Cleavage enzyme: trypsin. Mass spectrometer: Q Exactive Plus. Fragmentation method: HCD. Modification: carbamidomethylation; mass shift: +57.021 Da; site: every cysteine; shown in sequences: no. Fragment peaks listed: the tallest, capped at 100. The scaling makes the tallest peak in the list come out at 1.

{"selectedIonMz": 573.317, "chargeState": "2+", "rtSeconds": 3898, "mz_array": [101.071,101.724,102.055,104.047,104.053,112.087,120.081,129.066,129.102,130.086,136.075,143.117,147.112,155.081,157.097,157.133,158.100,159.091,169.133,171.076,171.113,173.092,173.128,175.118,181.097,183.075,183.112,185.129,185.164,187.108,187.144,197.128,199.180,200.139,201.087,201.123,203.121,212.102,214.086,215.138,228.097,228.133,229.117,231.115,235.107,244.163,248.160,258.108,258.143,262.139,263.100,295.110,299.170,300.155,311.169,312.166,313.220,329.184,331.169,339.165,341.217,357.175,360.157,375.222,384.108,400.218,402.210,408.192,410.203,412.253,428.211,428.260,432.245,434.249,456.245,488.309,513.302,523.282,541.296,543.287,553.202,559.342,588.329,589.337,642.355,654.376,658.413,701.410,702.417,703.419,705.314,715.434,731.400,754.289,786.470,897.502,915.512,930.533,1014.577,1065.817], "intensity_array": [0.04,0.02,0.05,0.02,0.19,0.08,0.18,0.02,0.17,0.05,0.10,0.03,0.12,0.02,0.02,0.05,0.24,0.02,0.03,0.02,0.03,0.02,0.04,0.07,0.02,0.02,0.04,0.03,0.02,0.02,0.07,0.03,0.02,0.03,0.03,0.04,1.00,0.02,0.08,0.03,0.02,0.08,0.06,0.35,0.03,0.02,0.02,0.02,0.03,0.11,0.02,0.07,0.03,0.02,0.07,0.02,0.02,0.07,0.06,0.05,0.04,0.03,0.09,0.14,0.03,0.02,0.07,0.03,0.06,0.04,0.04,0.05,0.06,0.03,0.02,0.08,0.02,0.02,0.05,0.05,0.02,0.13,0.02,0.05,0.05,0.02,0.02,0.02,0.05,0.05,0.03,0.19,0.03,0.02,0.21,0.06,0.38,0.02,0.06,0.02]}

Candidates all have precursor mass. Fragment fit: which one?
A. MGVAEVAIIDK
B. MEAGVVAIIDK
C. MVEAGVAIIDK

C
The b and y ion matches total 7 for A, 7 for B and 12 for C.

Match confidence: near certain
Peak assignments:
203.12  a2
915.51  y9
231.12  b2
786.47  y8
104.05  immonium M
715.43  y7
129.10  y1-H2O
375.22  y3
559.34  y5
147.11  y1
262.14  y2
360.16  b3
488.31  y4
228.13  int. AGV
229.12  int. VE
1014.58  y10
897.50  y9-H2O
130.09  y1-NH3
102.06  immonium E
157.13  int. AI-CO
341.22  int. GVAI
201.12  int. VE-CO
101.07  int. AG-CO
299.17  int. AGVA
201.09  int. EA
171.11  int. VA
143.12  int. VA-CO
185.13  int. AI
357.18  int. VEAG
658.41  y6
157.10  int. GV
129.07  int. AG
258.11  int. EAG
300.16  int. VEA
183.08  int. EA-H2O
173.09  int. EA-CO